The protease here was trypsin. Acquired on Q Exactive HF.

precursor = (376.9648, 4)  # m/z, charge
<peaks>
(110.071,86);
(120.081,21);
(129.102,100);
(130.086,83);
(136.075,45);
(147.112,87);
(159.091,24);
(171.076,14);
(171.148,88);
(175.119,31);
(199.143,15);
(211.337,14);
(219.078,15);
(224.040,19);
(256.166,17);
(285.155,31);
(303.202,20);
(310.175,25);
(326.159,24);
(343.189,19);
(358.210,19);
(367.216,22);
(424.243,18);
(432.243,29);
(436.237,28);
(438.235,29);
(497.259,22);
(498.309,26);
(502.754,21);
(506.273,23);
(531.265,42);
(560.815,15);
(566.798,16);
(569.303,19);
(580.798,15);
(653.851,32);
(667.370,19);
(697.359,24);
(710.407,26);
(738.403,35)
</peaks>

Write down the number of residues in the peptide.
14 residues long.

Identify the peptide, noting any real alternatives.
* VVWRPGLGAHEGVK 99%

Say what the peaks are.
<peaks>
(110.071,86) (imm H);
(120.081,21) (?);
(129.102,100) (y1-H2O);
(130.086,83) (y1-NH3);
(136.075,45) (?);
(147.112,87) (y1);
(159.091,24) (imm W);
(171.076,14) (?);
(171.148,88) (a2);
(175.119,31) (?);
(199.143,15) (b2);
(211.337,14) (?);
(219.078,15) (?);
(224.040,19) (?);
(256.166,17) (?);
(285.155,31) (y5++);
(303.202,20) (y3);
(310.175,25) (?);
(326.159,24) (?);
(343.189,19) (int WR);
(358.210,19) (?);
(367.216,22) (b3-H2O);
(424.243,18) (?);
(432.243,29) (y4);
(436.237,28) (y12+++);
(438.235,29) (?);
(497.259,22) (int WRPG);
(498.309,26) (?);
(502.754,21) (?);
(506.273,23) (?);
(531.265,42) (?);
(560.815,15) (y11++);
(566.798,16) (?);
(569.303,19) (y5);
(580.798,15) (?);
(653.851,32) (y12++);
(667.370,19) (?);
(697.359,24) (y7);
(710.407,26) (?);
(738.403,35) (?)
</peaks>